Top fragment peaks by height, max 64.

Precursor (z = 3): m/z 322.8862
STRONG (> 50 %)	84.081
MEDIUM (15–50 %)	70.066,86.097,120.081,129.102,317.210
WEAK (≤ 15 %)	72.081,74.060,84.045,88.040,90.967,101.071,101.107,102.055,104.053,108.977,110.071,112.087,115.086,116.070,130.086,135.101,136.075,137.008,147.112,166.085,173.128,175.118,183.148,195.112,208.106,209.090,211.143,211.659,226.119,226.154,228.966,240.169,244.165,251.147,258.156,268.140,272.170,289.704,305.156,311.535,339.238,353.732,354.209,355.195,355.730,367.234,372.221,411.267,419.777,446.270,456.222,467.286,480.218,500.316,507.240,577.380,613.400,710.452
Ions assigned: 147.112 -> y1+ +K, 74.060 -> y1++, 244.165 -> y2+ +P, 372.221 -> y3+ +Q, 500.316 -> y4+ +K, 613.400 -> y5+ +L, 710.452 -> y6+ +P, 355.730 -> y6++, 419.777 -> y7++ +K, 129.102 -> b2++ +KK, 130.086 -> y1-NH3+, 226.154 -> y2-H2O+, 355.195 -> y3-NH3+, 411.267 -> y7-NH3++, 240.169 -> b2-NH3+, 289.704 -> b5-NH3++, 353.732 -> b6-NH3++, 101.107 -> a1+, 317.210 -> p-NH3+++, 183.148 -> int(PL-CO), 211.143 -> int(PL), 226.119 -> int(QP), 339.238 -> int(KPL), 70.066 -> imm. P, 84.045 -> imm. Q-NH3, 84.081 -> imm. K-NH3, 86.097 -> imm. L/I, 101.071 -> imm. Q
Leading candidate: KKPLKQPK
P(correct): 99%
Explained intensity: 70%; Cleavages seen: 7 of 7; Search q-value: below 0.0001; Measured neutral mass: 965.637 Da; Residues whose order the peaks leave open: none

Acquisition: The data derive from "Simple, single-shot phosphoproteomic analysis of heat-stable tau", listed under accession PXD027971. Organisms in this study: Macaca mulatta and Rattus norvegicus. Sample details: material: dorsolateral prefrontal cortex; time: 25.3 years of age; age group: aged; extract: heat-stable fraction, total lysate (unenriched). Digestion: trypsin. The experiment used Q Exactive as its mass spectrometer.